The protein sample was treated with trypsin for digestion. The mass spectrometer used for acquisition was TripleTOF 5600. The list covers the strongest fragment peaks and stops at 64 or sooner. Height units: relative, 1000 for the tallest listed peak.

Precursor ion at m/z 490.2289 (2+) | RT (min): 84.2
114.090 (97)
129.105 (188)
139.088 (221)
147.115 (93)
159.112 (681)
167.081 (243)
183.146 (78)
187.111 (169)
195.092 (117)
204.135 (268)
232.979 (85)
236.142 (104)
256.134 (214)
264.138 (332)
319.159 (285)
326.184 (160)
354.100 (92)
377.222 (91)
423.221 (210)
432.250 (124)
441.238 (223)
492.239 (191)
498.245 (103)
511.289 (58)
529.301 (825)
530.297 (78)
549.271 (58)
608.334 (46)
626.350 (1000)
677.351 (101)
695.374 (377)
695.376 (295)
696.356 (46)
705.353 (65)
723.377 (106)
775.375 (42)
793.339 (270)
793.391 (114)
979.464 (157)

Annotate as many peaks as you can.
147.115: y1
204.135: y2
319.159: y3
432.250: y4
529.301: y5
626.350: y6
793.339: y7
187.111: b2
354.100: b3
511.289: y5-H2O
608.334: y6-H2O
695.374: y7-H3PO4
256.134: b3-H3PO4
159.112: a2
441.238: p-H3PO4²⁺

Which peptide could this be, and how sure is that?
1. SVS(ph)PPLDGK 99%